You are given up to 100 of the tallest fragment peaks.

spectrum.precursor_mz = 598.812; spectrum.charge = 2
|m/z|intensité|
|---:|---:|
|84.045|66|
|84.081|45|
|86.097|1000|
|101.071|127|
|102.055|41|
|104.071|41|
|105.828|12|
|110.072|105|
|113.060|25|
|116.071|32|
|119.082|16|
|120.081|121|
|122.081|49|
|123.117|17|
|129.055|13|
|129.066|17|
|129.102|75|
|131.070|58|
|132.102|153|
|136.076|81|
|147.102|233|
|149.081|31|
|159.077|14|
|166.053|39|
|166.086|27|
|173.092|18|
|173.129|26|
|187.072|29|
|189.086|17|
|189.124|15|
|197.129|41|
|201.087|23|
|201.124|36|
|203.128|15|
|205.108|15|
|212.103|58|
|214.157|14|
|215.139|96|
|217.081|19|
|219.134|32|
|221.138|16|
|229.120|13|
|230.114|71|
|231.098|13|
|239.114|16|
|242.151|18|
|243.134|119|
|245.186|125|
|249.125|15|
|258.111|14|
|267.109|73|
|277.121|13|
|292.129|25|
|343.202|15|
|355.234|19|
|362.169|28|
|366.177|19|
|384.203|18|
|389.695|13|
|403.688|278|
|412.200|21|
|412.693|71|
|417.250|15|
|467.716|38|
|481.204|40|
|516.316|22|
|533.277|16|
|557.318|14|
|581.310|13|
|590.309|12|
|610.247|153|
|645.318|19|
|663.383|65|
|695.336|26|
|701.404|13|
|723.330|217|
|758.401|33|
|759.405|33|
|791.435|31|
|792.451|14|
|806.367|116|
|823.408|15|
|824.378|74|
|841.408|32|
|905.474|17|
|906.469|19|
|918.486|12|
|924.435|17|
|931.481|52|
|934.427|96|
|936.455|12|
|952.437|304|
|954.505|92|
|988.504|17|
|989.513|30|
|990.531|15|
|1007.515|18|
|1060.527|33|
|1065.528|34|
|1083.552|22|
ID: HEVDELTQII [0.99]
Mods: none; Theoretical neutral mass: 1195.6085 Da; Explained intensity: 63%; Bond coverage: 8 of 9; Source protein: DNA-directed RNA polymerase II subunit RPB9 (POLR2I, P36954); Order not shown by the fragments: H1-E2
Ions assigned: immonium E-H2O at 84.045 | immonium L/I at 86.097 | immonium Q at 101.071 | immonium E at 102.055 | immonium H at 110.072 | y1+ at 132.102 | int LT-H2O at 197.129 | int EV-CO at 201.124 | int TQ-H2O at 212.103 | int QI-CO at 214.157 | int LT at 215.139 | int EV at 229.120 | int TQ at 230.114 | a2+ at 239.114 | int QI at 242.151 | y2+ at 245.186 | b2+ at 267.109 | y3-H2O+ at 355.234 | b6++ at 362.169 | b3+ at 366.177 | b7-H2O++ at 403.688 | b7++ at 412.693 | b8-H2O++ at 467.716 | b4+ at 481.204 | b5+ at 610.247 | a6+ at 695.336 | b6+ at 723.330 | b7-H2O+ at 806.367 | b7+ at 824.378 | b8-H2O+ at 934.427 | b8+ at 952.437 | b9+ at 1065.528
Apparently also in the isolation window: IEYQFVERL/2 at m/z 598.82, with b2+ at 243.134 | y4+ at 516.316 | y5+ at 663.383 | y6+ at 791.435 | y7+ at 954.505 | y8+ at 1083.552

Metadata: The sample originates from Homo sapiens. Experimental condition: strain: HMy2.C1R transfected with HLA-B*40:02; material: B lymphoblastoid cells; extract: HLA class I-bound peptides (W6/32 immunoaffinity, acid elution). Measurement was carried out with no protease digestion. Spectra from Q Exactive, fragmentation method HCD.